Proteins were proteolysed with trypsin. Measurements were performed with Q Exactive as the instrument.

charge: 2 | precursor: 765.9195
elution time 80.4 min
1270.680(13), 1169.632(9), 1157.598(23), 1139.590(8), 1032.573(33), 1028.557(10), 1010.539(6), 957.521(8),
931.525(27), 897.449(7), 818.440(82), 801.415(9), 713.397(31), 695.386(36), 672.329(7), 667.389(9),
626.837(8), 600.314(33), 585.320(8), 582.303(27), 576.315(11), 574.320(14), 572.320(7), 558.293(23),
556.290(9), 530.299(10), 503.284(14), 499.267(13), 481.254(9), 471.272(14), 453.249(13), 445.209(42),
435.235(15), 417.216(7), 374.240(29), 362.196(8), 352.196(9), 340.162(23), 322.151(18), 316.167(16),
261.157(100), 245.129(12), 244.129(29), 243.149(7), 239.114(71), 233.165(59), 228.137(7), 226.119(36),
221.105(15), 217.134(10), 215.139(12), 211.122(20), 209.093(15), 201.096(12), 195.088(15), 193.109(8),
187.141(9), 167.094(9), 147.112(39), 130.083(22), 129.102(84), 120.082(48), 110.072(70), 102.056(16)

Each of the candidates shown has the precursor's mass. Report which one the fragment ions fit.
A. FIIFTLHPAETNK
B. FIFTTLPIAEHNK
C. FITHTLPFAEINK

Option: C; peptide: FITHTLPFAEINK. The counts of b and y ions that match are 8 for A, 3 for B and 17 for C.

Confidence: near certain
Matched peaks:
147.112: y_1
374.240: y_3
503.284: y_4
574.320: y_5
818.440: y_7
931.525: y_8
1032.573: y_9
1169.632: y_10
585.320: y_10++
261.157: b_2
499.267: b_4
600.314: b_5
713.397: b_6
957.521: b_8
1028.557: b_9
1157.598: b_10
1270.680: b_11
129.102: y_1-H2O
244.129: y_2-NH3
352.196: y_6-H2O++
801.415: y_7-NH3
576.315: y_10-H2O++
243.149: b_2-H2O
481.254: b_4-H2O
582.303: b_5-H2O
695.386: b_6-H2O
1010.539: b_9-H2O
1139.590: b_10-H2O
626.837: b_11-H2O++
233.165: a_2
471.272: a_4
572.320: a_5
215.139: internal IT
217.134: internal PF-CO
221.105: internal TH-H2O
239.114: internal TH
245.129: internal PF
316.167: internal PFA
322.151: internal THT-H2O
340.162: internal THT
445.209: internal PFAE
453.249: internal ITHT
558.293: internal PFAEI
102.056: immonium E
110.072: immonium H
120.082: immonium F